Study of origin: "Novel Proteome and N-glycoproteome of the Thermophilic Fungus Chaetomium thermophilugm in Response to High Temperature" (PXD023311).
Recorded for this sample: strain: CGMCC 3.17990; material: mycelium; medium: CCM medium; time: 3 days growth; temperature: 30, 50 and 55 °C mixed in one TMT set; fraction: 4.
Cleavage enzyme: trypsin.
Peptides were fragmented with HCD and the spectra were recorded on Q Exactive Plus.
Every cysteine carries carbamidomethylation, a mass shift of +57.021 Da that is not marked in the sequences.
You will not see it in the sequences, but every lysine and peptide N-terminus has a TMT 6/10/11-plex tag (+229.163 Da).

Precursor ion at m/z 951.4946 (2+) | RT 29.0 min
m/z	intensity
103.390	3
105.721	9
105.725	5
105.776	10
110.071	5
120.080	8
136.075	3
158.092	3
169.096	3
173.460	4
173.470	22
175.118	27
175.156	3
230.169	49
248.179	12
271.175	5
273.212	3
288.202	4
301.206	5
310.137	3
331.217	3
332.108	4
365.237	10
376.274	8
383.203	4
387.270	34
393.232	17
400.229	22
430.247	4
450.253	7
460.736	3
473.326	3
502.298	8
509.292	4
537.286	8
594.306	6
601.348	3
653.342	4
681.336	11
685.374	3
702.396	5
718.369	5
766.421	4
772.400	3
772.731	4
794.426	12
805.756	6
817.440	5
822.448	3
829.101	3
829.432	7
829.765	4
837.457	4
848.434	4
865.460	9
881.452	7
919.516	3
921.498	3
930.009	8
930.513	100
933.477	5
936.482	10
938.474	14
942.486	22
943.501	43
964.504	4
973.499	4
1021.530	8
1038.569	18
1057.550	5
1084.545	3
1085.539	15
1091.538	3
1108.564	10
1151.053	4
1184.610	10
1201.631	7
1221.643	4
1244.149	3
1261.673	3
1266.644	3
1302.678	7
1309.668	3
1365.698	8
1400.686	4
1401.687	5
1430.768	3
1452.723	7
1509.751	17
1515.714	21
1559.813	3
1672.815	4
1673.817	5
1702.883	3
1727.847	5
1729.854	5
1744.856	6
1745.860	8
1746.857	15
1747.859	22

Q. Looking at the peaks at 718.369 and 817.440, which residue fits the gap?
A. The difference is 99.071, which corresponds to valine (V), residue mass 99.068.

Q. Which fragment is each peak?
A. {"175.118": "y1 +R", "288.202": "y2 +L", "387.270": "y3 +V", "502.298": "y4 +D", "718.369": "y6 +SQ(deam)", "817.440": "y7 +V", "964.504": "y8 +F", "1021.530": "y9 +G", "1108.564": "y10 +S", "1221.643": "y11 +L", "1365.698": "y13 +GS", "1452.723": "y14 +S", "1509.751": "y15 +G", "393.232": "b1 +Y", "450.253": "b2 +G", "537.286": "b3 +S", "594.306": "b4 +G", "681.336": "b5 +S", "794.426": "b6 +L", "881.452": "b7 +S", "938.474": "b8 +G", "1085.539": "b9 +F", "1184.610": "b10 +V", "1400.686": "b12 +SQ(deam)", "1515.714": "b13 +D", "1727.847": "b15 +VL", "158.092": "y1-NH3", "271.175": "y2-NH3", "1091.538": "y10-NH3", "365.237": "a1", "509.292": "a3", "653.342": "a5", "1057.550": "a9", "942.486": "parent-H2O++", "332.108": "internal SQ(deam)D", "120.080": "immonium F", "136.075": "immonium Y", "230.169": "cleaved tag", "1401.687": "b12 isotope"}

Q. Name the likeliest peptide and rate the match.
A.
* YGSGSLSGFVSQ(deam)DVLR [98%]

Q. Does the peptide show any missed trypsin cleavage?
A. Zero.